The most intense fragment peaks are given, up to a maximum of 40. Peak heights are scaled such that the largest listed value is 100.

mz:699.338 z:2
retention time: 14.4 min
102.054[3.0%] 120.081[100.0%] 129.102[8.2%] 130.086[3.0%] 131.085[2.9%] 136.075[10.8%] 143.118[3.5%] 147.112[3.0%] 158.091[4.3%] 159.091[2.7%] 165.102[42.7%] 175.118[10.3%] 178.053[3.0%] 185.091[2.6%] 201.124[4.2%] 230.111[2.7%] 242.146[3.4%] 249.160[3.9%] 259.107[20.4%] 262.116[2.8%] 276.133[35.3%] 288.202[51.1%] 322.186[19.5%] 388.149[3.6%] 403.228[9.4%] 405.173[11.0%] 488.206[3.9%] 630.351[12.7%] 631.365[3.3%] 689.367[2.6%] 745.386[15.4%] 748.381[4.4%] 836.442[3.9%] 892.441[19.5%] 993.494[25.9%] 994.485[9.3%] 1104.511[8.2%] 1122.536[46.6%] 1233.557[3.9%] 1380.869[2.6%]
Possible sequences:
1. FQETFDQVDLR - 0.99
Elemental formula: C62H92N16O21 | Theoretical neutral mass: 1396.6623 Da | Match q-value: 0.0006
Fragment assignments: 102.054: immonium E, 120.081: immonium F, 158.091: y1-NH3, 175.118: y1, 259.107: b2-NH3, 276.133: b2, 288.202: y2, 388.149: b3-NH3, 403.228: y3, 405.173: b3, 488.206: b4-H2O, 630.351: y5, 745.386: y6, 892.441: y7, 993.494: y8, 1122.536: y9, 1233.557: y10-NH3

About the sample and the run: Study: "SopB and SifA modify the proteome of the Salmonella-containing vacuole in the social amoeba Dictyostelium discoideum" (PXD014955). The study's record names Dictyostelium discoideum and Salmonella enterica subsp. enterica serovar Typhimurium str. 14028S. Vacuole-enriched fractions run on NuPAGE 4-12% gel, each lane cut into 10 slices, reduced, alkylated, in-gel trypsin digestion, C18 desalting; nano-LC (EASY-nLC 1000, 15 cm C18, 30 min gradient) on Q Exactive Plus, DDA top-10 HCD. Experimental condition: fraction: gel slice 2. Proteins were cut into peptides with trypsin. The data were collected using HCD fragmentation.